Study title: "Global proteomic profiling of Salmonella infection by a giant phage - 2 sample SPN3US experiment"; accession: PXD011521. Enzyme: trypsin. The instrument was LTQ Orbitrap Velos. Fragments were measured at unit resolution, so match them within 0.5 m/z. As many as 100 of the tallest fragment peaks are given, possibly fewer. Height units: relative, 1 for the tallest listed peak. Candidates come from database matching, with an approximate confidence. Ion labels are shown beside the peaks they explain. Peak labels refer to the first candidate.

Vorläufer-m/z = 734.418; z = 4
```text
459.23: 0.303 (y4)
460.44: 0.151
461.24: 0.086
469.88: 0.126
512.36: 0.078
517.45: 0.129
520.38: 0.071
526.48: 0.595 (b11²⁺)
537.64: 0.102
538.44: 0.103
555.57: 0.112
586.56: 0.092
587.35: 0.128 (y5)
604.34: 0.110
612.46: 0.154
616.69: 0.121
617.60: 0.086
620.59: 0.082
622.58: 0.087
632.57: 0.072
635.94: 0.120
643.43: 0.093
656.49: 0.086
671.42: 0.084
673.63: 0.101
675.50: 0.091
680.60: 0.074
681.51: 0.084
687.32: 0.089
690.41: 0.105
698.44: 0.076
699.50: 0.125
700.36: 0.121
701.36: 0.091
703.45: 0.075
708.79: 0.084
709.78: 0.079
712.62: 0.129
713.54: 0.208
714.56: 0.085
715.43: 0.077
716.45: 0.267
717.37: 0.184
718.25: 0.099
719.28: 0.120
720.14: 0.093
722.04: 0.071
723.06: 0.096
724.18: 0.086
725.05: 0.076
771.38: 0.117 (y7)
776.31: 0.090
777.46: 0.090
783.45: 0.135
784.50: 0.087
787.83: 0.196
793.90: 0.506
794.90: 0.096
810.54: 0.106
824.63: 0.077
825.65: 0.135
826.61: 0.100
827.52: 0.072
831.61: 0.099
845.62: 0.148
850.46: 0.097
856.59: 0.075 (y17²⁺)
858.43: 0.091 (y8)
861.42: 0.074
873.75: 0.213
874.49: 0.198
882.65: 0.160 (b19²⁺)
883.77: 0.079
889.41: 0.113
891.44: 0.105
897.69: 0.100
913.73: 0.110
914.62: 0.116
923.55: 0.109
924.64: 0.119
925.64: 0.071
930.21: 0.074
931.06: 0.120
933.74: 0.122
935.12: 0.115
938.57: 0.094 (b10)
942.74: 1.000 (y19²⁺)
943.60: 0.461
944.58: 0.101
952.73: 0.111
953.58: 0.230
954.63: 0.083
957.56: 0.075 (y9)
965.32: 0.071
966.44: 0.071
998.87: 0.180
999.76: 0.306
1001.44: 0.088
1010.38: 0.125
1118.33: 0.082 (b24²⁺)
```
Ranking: {"KVPGISAATILGDGSVALIVDVSALQGLNR": 0.99}
PTMs: none
Elemental formula: C129H224N36O41
Theoretical neutral mass: 2933.6550 Da
Share of listed intensity explained: 20%
Cleavages seen: 10 of 29
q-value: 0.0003
Residues the ladder does not order: K1-I10, G12-D13, G14-I19, V20-D21, G27-R30